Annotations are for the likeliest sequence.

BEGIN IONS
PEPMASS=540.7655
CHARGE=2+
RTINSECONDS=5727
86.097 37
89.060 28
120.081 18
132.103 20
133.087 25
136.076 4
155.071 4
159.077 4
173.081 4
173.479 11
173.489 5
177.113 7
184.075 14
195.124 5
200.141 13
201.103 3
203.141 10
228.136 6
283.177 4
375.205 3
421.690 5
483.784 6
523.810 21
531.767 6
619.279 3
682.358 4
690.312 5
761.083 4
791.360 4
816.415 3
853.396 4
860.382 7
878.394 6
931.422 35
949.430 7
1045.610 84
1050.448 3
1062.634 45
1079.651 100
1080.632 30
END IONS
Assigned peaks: Imm-L/I at 86.097, Imm-F at 120.081, y1 at 132.103, a2 at 200.141, y2 at 203.141, b2 at 228.136, b3 at 375.205, precursor-H2O++ at 531.767, b5 at 619.279, b6 at 690.312, b7 at 791.360, y8 at 853.396, b8-H2O at 860.382, b8 at 878.394, b9-H2O at 931.422, b9 at 949.430
Match: NLFEDATSAL
Reliability: 0.99
PTMs: none
Elemental formula: C47H73N11O18
Precursor error: +2.7 ppm
Matched intensity: 31%
Cleavages seen: 7 of 9
Species: Homo sapiens
Neutral mass: 1079.516 Da

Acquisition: The sample under study is from Homo sapiens. Recorded for this sample: run type: fraction series; strain: SK-N-MC expressing HLA-A*02:01; material: cells; health: Ewing sarcoma; treatment: untreated; extract: HLA class I peptides (bb7.2 immunoprecipitation); fraction: 2. The peptides under study were measured in the absence of a protease digestion step. Instrument used: Orbitrap Fusion.